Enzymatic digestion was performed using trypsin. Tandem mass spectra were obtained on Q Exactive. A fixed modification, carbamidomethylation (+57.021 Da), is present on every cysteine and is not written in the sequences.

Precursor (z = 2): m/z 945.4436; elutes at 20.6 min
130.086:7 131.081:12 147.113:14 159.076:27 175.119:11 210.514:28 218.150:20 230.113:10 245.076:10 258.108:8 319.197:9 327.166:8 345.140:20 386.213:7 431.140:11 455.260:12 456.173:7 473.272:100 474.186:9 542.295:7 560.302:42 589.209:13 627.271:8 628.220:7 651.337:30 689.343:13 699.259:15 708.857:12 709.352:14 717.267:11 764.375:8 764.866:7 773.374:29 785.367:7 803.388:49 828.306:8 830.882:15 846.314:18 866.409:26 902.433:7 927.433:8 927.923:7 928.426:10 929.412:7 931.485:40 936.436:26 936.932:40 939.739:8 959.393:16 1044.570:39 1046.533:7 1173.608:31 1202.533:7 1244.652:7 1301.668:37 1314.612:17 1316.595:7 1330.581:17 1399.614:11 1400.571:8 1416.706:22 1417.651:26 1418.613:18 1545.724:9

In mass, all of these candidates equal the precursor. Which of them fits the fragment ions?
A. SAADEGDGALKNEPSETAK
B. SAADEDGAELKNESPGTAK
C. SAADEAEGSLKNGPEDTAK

B, that is, SAADEDGAELKNESPGTAK. In terms of matched b and y ions, the counts are 14 for A, 28 for B and 13 for C.

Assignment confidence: confident
Interpreted peaks:
| m/z | ion |
|---|---|
| 130.086 | y1-NH3 |
| 131.081 | a2 |
| 147.113 | y1 |
| 159.076 | b2 |
| 218.150 | y2 |
| 230.113 | b3 |
| 245.076 | int. DE |
| 258.108 | int. AAD |
| 319.197 | y3 |
| 327.166 | int. PGTA |
| 345.140 | b4 |
| 431.140 | int. ADED |
| 455.260 | y5-H2O |
| 456.173 | b5-H2O |
| 473.272 | y5 |
| 474.186 | b5 |
| 542.295 | y6-H2O |
| 560.302 | y6 |
| 589.209 | b6 |
| 628.220 | b7-H2O |
| 651.337 | y13 2+ |
| 689.343 | y7 |
| 699.259 | b8-H2O |
| 708.857 | y14 2+ |
| 709.352 | y14 2+ M+1 |
| 717.267 | b8 |
| 764.375 | y15-H2O 2+ |
| 764.866 | y15-NH3 2+ |
| 773.374 | y15 2+ |
| 785.367 | y8-H2O |
| 803.388 | y8 |
| 828.306 | b9-H2O |
| 830.882 | y16 2+ |
| 846.314 | b9 |
| 866.409 | y17 2+ |
| 931.485 | y9 |
| 936.436 | precursor-H2O 2+ |
| 936.932 | precursor-NH3 2+ |
| 959.393 | b10 |
| 1044.570 | y10 |
| 1173.608 | y11 |
| 1244.652 | y12 |
| 1301.668 | y13 |
| 1330.581 | b13 |
| 1399.614 | b14-H2O |
| 1400.571 | b14-NH3 |
| 1416.706 | y14 |
| 1545.724 | y15 |